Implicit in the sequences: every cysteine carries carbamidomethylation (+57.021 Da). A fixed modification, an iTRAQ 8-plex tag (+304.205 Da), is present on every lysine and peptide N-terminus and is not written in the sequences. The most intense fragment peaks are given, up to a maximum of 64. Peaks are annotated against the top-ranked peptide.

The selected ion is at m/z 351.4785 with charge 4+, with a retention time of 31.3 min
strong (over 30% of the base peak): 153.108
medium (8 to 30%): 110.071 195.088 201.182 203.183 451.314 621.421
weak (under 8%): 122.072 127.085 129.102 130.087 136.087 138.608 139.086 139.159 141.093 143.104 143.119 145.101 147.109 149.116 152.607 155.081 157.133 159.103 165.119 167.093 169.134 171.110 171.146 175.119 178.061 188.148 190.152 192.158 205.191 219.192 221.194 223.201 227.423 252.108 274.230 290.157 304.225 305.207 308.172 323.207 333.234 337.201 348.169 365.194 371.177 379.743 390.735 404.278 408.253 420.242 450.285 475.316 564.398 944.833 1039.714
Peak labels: y1 +K 451.314, y2 +L 564.398, y3 +G 621.421, y4²⁺ +H 379.743, y5²⁺ +G 408.253, b1 +V 404.278, b2 +A 475.316, H immonium 110.071
Candidate: VALGHGLK
Probability: 99%
Modifications: only the fixed ones
Elemental formula: C50[13C]14H111N17[15N]2O15
Calculated mass: 1401.8917 Da
Precursor error: -4.9 ppm
Matched intensity: 19%
Bond coverage: 7 of 7
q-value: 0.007
Measured neutral mass: 1401.885 Da
Residues the ladder does not order: none

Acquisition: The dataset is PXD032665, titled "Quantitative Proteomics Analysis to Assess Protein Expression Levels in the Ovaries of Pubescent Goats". The biological material was derived from Capra hircus. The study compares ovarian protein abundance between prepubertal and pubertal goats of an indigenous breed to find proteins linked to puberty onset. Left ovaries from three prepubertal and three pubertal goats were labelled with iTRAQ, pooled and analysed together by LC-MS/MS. Sample conditions: strain: Anhui white goat; material: ovary; itraq mix: prepubertal and pubertal ovaries. For digestion, trypsin was used. Instrument for these spectra: Q Exactive HF.